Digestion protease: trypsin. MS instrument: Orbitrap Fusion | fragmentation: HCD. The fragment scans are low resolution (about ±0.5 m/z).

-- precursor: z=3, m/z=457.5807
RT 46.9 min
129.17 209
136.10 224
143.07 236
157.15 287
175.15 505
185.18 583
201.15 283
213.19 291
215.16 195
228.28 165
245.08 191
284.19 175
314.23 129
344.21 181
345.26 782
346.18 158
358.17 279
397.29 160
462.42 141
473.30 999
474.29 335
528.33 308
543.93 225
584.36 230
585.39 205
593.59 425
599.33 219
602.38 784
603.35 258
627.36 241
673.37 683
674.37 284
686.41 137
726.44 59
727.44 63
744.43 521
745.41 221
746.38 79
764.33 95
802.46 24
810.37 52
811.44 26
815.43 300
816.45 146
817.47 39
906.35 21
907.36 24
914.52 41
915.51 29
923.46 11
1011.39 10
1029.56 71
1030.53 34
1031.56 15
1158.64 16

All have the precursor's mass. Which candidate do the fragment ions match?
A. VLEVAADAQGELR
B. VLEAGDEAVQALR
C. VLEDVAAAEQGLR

Candidate C.

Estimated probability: 99%
Fragment annotation:
mz,ion
175.15,y(1)
345.26,y(3)
473.30,y(4)
602.38,y(5)
673.37,y(6)
744.43,y(7)
815.43,y(8)
914.52,y(9)
1029.56,y(10)
1158.64,y(11)
213.19,b(2)
627.36,b(6)
157.15,y(1)-H2O
584.36,y(5)-H2O
726.44,y(7)-H2O
727.44,y(7)-NH3
185.18,a(2)
528.33,a(5)
314.23,a(3) or b(6) 2+
474.29,y(4) 13C
603.35,y(5) 13C
674.37,y(6) 13C
745.41,y(7) 13C
816.45,y(8) 13C
915.51,y(9) 13C
1030.53,y(10) 13C